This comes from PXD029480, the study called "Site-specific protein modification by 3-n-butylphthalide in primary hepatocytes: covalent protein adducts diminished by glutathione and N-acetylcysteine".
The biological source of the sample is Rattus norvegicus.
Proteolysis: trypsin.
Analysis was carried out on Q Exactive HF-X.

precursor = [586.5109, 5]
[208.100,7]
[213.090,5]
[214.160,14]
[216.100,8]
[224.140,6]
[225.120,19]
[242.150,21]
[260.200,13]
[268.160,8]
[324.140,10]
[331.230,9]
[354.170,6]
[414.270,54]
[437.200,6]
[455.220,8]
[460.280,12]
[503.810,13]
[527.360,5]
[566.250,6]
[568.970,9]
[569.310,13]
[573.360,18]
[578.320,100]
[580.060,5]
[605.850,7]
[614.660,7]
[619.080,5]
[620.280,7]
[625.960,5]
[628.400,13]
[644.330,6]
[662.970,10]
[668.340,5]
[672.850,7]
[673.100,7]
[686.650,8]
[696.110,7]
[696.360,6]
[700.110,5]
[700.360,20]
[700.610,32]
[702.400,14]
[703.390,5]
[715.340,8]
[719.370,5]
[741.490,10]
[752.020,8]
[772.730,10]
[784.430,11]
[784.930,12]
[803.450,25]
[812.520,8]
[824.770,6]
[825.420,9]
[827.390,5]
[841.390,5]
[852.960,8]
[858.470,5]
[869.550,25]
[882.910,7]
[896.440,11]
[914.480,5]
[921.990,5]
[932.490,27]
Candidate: LQNTGVHVTHHHIEDGFHGALTLPGLK
Confidence in the match: near certain
Modifications: none
Calculated mass: 2927.5155 Da
Precursor mass error: +0.9 ppm
Bond coverage: 15 of 26
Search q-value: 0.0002
Protein match: Arylacetamide deacetylase (Aadac, Q9QZH8)
Location: 355-381
Protein's organism: Rattus norvegicus
Neutral mass: 2927.518 Da
Residues the ladder does not order: L1-Q2, N3-T4, G5-V6, H7-H10, I13-D15, G16-F17, P24-G25, L26-K27
Annotated peaks: 224.140 b2-H2O, 225.120 b2-NH3, 242.150 b2, 260.200 y2, 414.270 y4, 503.810 y10(2+), 527.360 y5, 568.970 y16(3+), 605.850 y12(2+), 614.660 y17(3+), 628.400 y6, 719.370 y14-NH3(2+), 741.490 y7, 772.730 y21(3+), 784.430 y15(2+), 784.930 y15(2+) 13C, 812.520 y8, 824.770 y23(3+), 852.960 y16(2+), 869.550 y9, 932.490 b9-H2O